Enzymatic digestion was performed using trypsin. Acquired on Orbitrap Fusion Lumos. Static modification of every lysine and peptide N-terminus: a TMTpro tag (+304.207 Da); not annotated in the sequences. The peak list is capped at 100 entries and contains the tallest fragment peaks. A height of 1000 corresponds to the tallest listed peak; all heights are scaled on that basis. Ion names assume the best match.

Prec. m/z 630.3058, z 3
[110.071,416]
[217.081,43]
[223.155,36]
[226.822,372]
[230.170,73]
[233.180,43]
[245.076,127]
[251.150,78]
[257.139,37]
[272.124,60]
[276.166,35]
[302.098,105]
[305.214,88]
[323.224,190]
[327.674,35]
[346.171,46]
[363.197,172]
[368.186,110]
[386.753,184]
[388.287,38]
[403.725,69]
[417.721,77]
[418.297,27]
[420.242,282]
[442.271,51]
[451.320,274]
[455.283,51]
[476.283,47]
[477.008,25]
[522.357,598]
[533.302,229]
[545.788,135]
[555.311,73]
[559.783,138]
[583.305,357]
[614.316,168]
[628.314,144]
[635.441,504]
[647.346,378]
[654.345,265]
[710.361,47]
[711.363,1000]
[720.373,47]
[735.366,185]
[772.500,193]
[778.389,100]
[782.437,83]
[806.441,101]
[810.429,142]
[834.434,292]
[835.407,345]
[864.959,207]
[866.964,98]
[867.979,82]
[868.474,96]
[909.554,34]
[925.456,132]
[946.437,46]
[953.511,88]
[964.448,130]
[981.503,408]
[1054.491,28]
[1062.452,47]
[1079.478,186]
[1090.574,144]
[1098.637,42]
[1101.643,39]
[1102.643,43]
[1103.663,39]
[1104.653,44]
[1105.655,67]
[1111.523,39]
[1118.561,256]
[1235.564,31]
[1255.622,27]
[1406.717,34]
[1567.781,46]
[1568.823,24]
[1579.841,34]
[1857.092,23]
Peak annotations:
ion	m/z
y2	276.17
y3	363.20
y4	476.28
y5	533.30
y6	647.35
y7	778.39
y8	835.41
y9	964.45
y10	1079.48
y12	1235.56
b1	420.24
b2	583.31
b3	654.35
b4	711.36
b5	810.43
b6	925.46
b7	1054.49
b8	1111.52
y3-NH3	346.17
y9-H2O	946.44
y10-NH3	1062.45
a2	555.31
a5	782.44
GVD internal	272.12
DEG internal	302.10
cleaved tag	305.21
Candidates, best first:
#1 DYAGVDEGMNGLSTR, 99%
Modifications: only the fixed ones; Formula: C72[13C]7H126N20[15N]2O29S; Calculated monoisotopic mass: 1887.8957 Da; Explained intensity: 40%; Backbone bonds with an ion: 13 of 14; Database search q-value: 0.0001; Residues whose order the peaks leave open: T14-R15